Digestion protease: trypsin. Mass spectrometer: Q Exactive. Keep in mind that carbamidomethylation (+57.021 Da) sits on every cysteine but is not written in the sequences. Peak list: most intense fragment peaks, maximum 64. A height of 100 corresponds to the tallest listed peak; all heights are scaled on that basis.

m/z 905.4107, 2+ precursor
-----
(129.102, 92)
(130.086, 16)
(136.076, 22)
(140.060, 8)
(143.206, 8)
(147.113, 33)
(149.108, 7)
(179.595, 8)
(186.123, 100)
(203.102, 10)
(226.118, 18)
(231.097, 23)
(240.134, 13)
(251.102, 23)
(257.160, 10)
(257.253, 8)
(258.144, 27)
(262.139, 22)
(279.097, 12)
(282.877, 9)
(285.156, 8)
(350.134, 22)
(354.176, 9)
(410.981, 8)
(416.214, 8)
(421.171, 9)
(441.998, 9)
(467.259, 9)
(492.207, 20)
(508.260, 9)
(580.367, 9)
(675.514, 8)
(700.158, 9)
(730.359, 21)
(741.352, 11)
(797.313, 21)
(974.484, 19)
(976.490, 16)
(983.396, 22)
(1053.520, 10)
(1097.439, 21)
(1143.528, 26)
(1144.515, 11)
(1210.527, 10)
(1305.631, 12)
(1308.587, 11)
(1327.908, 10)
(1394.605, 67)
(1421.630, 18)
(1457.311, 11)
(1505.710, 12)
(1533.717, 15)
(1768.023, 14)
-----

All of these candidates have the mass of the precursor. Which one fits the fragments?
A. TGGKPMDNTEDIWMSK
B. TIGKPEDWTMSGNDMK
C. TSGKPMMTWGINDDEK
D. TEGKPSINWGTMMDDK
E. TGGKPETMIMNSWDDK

It's D: TEGKPSINWGTMMDDK. Ion types: b and y; matched: 1 for A, 1 for B, 1 for C, 9 for D and 2 for E.

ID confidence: 99%
Fragment matches: y1-18 = 129.102; y1-17 = 130.086; y1 = 147.113; a2 = 203.102; b2 = 231.097; y2 = 262.139; b4 = 416.214; y7 = 797.313; y8 = 983.396; y9 = 1097.439; y10 = 1210.527; y12 = 1394.605